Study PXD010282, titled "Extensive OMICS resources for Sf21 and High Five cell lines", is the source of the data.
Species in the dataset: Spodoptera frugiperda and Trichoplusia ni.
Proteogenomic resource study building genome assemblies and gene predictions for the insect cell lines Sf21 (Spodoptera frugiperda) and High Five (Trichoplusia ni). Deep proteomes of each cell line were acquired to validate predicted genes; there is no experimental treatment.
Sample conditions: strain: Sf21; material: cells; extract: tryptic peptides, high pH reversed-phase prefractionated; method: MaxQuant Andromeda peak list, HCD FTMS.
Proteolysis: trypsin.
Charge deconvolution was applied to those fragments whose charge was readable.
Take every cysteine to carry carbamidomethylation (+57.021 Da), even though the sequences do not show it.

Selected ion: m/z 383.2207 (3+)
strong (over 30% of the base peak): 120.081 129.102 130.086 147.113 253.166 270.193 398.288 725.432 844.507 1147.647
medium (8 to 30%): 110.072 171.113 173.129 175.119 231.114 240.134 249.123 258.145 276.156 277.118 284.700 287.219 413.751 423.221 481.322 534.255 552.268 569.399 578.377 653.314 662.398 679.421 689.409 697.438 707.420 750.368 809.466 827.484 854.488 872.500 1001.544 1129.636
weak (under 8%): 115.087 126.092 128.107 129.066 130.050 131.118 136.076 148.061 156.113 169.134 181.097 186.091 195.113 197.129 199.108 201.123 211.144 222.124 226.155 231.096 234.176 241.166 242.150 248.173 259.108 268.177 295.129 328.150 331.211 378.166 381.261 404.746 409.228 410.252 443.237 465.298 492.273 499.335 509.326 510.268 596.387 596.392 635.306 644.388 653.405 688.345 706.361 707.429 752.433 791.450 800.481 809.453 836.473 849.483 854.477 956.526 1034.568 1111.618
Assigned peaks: 147.11 y1 +K, 276.16 y2 +E, 423.22 y3 +F, 552.27 y4 +E, 653.31 y5 +T, 750.37 y6 +P, 1034.57 y8 +RK, 270.19 b2 +LR, 398.29 b3 +K, 248.17 b4^2+ +P, 596.39 b5 +T, 725.43 b6 +E, 872.50 b7 +F, 1001.54 b8 +E, 129.10 y1-18, 130.09 y1-17, 258.15 y2-18, 534.26 y4-18, 635.31 y5-18, 253.17 b2-17, 381.26 b3-17, 578.38 b5-18, 707.42 b6-18, 854.49 b7-18, 492.27 b8-18^2+, 697.44 a6, 844.51 a7, 1147.65 p, 171.11 int PT-28, 181.10 int PT-18, 199.11 int PT, 226.16 int KP, 231.10 int TE, 249.12 int EF-28, 259.11 int EF-18, 277.12 int EF, 328.15 int PTE, 378.17 int TEF, 120.08 immonium F
Rank 1: LRKPTEFEK (99%)
Mods: none
Elemental formula: C52H86N14O15
Calculated monoisotopic mass: 1146.6397 Da
Explained intensity: 67%
Bonds covered: 8 of 8
Organism: Spodoptera frugiperda
Neutral mass: 1146.640 Da
Order not fixed by the main ion series: none